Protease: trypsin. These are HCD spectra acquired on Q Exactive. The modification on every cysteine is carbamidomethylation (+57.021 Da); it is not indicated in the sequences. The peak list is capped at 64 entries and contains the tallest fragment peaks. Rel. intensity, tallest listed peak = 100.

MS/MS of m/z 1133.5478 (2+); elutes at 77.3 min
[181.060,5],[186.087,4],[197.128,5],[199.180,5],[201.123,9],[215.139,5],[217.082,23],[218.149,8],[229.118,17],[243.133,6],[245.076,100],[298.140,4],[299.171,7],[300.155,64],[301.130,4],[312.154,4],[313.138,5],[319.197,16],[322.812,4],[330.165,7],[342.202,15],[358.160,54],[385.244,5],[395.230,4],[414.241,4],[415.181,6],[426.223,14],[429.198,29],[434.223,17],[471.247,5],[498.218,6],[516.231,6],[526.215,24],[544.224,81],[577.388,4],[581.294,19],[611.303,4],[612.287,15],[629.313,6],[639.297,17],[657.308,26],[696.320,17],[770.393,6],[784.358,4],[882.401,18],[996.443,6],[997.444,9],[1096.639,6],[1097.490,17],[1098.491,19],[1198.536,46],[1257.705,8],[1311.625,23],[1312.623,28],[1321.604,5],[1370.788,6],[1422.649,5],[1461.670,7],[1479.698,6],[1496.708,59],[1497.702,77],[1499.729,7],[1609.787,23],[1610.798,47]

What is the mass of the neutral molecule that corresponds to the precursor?
The neutral mass is 2265.081 Da, from (m/z − 1.00728) × 2.

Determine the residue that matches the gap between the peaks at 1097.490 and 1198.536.
Subtraction gives 101.046, which matches the residue mass of threonine (T) (101.048).

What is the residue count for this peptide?
20 residues.

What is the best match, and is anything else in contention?
DEIADIIGQITTNWDFN[Deamidated]TAK
P(correct): 99%

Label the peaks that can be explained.
mz,ion
245.076,b2
544.224,b5
1497.702,y13+i
300.155,internal-IAD
1496.708,y13
358.160,b3
1198.536,y10
429.198,b4
1312.623,y11+i
657.308,b6
526.215,b5-H2O
1609.787,y14
1311.625,y11
217.082,a2
1098.491,y9+i
581.294,y5
882.401,y7
639.297,b6-H2O
434.223,y4
696.320,y6
1097.490,y9
229.118,internal-DI
319.197,y3
342.202,internal-DII
201.123,y2-NH3
218.149,y2
330.165,a3
299.171,internal-IGQ
770.393,b7
629.313,a6
516.231,a5
243.133,internal-EI
996.443,y8
1422.649,y12-NH3
215.139,internal-IT
197.128,internal-IT-H2O
186.087,internal-GQ
301.130,internal-NW

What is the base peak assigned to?
m/z 245.076 is labelled b2, which refers to the first 2 residues (DE), charge 1+.

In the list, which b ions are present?
b2, b3, b4, b5, b6 and b7.